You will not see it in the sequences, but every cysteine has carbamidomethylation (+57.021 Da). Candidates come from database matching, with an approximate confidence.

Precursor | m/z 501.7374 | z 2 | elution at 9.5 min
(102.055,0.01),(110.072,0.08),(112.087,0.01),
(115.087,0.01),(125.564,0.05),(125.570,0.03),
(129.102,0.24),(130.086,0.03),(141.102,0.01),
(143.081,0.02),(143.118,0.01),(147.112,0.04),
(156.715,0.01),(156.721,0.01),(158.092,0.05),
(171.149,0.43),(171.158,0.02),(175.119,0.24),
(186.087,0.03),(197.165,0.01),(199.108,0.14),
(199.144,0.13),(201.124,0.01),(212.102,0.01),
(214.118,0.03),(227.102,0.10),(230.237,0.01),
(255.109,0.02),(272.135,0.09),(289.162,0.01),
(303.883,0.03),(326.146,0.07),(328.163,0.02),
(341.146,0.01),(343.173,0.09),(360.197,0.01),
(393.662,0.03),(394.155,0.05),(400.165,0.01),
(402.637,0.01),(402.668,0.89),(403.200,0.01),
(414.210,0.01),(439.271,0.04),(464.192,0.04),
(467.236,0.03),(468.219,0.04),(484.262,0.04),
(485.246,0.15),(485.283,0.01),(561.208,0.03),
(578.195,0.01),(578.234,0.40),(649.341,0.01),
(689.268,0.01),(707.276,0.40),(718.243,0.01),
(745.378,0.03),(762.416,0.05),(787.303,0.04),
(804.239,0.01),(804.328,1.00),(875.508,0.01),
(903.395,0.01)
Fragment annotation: 175.119: y1+, 464.192: y3+, 578.234: y4+, 707.276: y5+, 804.328: y6+, 402.668: y6++, 903.395: y7+, 199.144: b2+, 158.092: y1-NH3+, 561.208: y4-NH3+, 689.268: y5-H2O+, 787.303: y6-NH3+, 393.662: y6-H2O++, 394.155: y6-NH3++, 171.149: a2+, 199.108: int. PE-CO, 227.102: int. PE, 341.146: int. PEN, 102.055: immonium E, 112.087: immonium R-NH3
Proposed peptide: VVPENCER 99%
Modifications: only the fixed ones | Matched intensity: 73% | Protein match: Peptidyl-prolyl cis-trans isomerase FKBP9 (FKBP9, O95302) | Organism: Homo sapiens | Neutral mass: 1001.460 Da

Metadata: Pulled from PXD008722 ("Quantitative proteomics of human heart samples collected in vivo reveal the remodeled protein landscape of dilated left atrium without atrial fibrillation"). Sample: Homo sapiens. The sample: material: right atrium biopsy; clinical group: mitral valve regurgitation; fraction: 6. The protease here was trypsin. Instrument used: Q Exactive. Fragmentation used: HCD.